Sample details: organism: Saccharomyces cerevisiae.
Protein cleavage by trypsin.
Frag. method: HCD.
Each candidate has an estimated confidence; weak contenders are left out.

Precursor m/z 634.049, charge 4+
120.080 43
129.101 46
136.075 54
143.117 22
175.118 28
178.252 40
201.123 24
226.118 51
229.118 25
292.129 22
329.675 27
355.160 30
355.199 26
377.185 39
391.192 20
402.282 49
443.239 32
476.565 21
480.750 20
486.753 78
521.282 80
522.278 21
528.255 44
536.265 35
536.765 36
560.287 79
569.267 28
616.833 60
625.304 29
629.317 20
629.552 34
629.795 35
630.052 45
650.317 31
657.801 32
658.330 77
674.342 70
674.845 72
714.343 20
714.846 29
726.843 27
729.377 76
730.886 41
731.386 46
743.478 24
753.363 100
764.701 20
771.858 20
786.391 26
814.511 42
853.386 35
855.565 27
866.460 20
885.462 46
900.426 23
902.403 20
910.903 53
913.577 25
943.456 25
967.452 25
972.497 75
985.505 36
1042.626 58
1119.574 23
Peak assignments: 175.12 = y1 +R; 391.19 = y3 +SE; 528.26 = y4 +H; 753.36 = y6 +PQ; 377.19 = y6++; 900.43 = y7 +F; 657.80 = y10++ +HNY; 714.34 = y11++ +I; 476.57 = y11+++; 771.86 = y12++ +D; 853.39 = y13++ +Y; 569.27 = y13+++; 910.90 = y14++ +D; 967.45 = y15++ +L; 726.84 = b13-H2O++; 629.55 = p-H2O++++; 629.80 = p-NH3++++; 120.08 = Imm-F; 136.08 = Imm-Y; 714.85 = y11++ 13C
Call: QTGLEALDYDIHNYFPQHSER (confidence 0.99)
Modified residues: none | Cleavages seen: 11 of 20 | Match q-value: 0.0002 | Precursor neutral mass: 2532.167 Da
Probably co-isolated: LKDNHATYQLDLFSGVAHGFAAR [z=4] - 521.28 = y5; 729.38 = y7; 885.46 = y9; 943.46 = b8; 972.50 = y10; 1119.57 = y11